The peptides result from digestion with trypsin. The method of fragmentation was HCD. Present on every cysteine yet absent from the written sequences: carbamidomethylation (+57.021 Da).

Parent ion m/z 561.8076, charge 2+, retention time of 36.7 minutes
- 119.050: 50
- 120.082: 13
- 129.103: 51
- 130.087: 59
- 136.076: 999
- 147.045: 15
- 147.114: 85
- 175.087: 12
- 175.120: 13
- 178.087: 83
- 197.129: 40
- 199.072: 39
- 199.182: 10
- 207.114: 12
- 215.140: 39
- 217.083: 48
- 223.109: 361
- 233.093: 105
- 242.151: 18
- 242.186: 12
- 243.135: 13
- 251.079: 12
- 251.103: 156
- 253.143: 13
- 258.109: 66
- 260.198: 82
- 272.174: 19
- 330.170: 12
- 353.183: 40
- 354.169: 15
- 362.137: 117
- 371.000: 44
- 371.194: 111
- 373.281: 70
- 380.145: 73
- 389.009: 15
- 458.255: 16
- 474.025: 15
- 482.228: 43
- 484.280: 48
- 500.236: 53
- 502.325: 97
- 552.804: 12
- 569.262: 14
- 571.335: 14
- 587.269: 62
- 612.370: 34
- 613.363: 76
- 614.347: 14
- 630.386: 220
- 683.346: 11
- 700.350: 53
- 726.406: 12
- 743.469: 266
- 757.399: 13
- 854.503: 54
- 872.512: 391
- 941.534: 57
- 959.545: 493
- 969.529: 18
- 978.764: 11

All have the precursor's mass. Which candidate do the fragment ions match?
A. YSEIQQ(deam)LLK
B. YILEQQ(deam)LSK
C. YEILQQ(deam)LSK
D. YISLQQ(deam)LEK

YSEIQQ(deam)LLK (A).

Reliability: confident, 98%
Peak labels:
- y1, 147.11
- y2, 260.20
- y3, 373.28
- y4, 502.33
- y5, 630.39
- y6, 743.47
- y7, 872.51
- y8, 959.55
- b2, 251.10
- b3, 380.15
- y1-H2O, 129.10
- y1-NH3, 130.09
- y2-H2O, 242.19
- y5-NH3, 613.36
- y7-H2O, 854.50
- y8-H2O, 941.53
- b2-H2O, 233.09
- b3-H2O, 362.14
- a2, 223.11
- p-H2O 2+, 552.80
- int. SE-H2O, 199.07
- int. EI-CO, 215.14
- int. SE, 217.08
- int. IQ, 242.15
- int. EI, 243.14
- int. QQ(deam), 258.11
- int. EIQ-H2O, 353.18
- int. EIQ, 371.19
- int. IQQ(deam)L, 484.28
- int. EIQQ(deam), 500.24
- Imm-Y, 136.08